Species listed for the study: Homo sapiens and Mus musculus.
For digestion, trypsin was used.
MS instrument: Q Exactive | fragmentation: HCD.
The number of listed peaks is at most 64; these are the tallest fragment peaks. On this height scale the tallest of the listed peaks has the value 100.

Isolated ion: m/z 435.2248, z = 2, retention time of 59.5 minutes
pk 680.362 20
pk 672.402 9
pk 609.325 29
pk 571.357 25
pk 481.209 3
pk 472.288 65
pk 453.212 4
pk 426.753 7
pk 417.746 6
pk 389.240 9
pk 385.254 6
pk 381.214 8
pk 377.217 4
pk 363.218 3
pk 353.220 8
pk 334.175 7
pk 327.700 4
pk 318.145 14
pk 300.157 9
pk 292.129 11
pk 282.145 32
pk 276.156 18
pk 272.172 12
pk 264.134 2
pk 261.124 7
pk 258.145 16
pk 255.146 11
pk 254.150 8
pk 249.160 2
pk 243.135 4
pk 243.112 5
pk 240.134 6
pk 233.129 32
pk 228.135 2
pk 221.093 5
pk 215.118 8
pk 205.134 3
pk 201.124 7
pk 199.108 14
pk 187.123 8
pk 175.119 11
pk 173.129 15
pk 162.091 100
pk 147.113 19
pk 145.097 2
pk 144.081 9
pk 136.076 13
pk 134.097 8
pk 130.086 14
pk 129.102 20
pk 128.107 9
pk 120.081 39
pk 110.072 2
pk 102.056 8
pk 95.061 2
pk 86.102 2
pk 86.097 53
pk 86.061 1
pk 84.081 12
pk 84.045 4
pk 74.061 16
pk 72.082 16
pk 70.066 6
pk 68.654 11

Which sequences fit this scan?
(ac)-FAGYIEK (probable)

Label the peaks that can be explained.
84.045 [imm E-H2O]; 84.081 [imm K-NH3]; 86.097 [imm L/I]; 102.056 [imm E]; 120.081 [imm F]; 129.102 [y1-H2O]; 130.086 [y1-NH3]; 136.076 [imm Y]; 147.113 [y1]; 162.091 [a1]; 221.093 [internal GY]; 233.129 [a2]; 243.112 [b2-H2O]; 243.135 [internal IE]; 258.145 [y2-H2O]; 261.124 [b2]; 276.156 [y2]; 292.129 [internal AGY]; 318.145 [b3]; 334.175 [internal GYI]; 389.240 [y3]; 453.212 [a4]; 481.209 [b4]; 609.325 [y5]; 680.362 [y6]

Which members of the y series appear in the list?
y1, y2, y3, y5 and y6.

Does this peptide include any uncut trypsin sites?
The peptide contains none.

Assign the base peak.
Assignment for m/z 162.091: a1, i.e. the first residue (F), charge 1+, minus CO.

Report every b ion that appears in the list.
b2, b3 and b4.